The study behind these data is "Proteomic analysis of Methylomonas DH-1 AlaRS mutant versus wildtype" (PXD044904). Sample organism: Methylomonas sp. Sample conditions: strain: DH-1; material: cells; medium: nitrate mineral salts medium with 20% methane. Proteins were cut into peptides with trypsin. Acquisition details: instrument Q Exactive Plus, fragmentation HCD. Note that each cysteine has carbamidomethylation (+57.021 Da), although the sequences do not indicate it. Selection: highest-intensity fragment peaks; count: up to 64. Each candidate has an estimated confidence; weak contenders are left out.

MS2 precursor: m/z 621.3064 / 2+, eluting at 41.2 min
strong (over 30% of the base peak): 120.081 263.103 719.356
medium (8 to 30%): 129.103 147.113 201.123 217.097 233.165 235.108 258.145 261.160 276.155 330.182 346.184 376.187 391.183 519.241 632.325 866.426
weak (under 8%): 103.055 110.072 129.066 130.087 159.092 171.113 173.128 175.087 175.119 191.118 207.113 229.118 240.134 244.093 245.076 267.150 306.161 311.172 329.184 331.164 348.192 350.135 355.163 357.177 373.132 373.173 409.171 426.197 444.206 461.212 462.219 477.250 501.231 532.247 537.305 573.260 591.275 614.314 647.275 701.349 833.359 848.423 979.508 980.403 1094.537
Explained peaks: 147.11 (y1+ +K); 276.16 (y2+ +E); 391.18 (y3+ +D); 462.22 (y4+ +A); 519.24 (y5+ +G); 632.33 (y6+ +L); 719.36 (y7+ +S); 866.43 (y8+ +F); 979.51 (y9+ +L); 1094.54 (y10+ +D); 263.10 (b2+ +FD); 376.19 (b3+ +L); 129.10 (y1-H2O+); 130.09 (y1-NH3+); 258.15 (y2-H2O+); 373.17 (y3-H2O+); 444.21 (y4-H2O+); 501.23 (y5-H2O+); 614.31 (y6-H2O+); 701.35 (y7-H2O+); 235.11 (a2+); 348.19 (a3+); 129.07 (internal GA); 171.11 (internal LG); 173.13 (internal SL-CO); 201.12 (internal SL); 229.12 (internal DL); 233.17 (internal LF-CO); 244.09 (internal GAD); 245.08 (internal DE); 261.16 (internal LF); 329.18 (internal SLGA); 357.18 (internal LGAD); 120.08 (immonium F)
Top hit: FDLFSLGADEK
Conf.: confident, 99%
Modifications: none; Formula: C57H84N12O19; Matched intensity: 81%; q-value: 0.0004; Measured neutral mass: 1240.598 Da; Order not fixed by the main ion series: none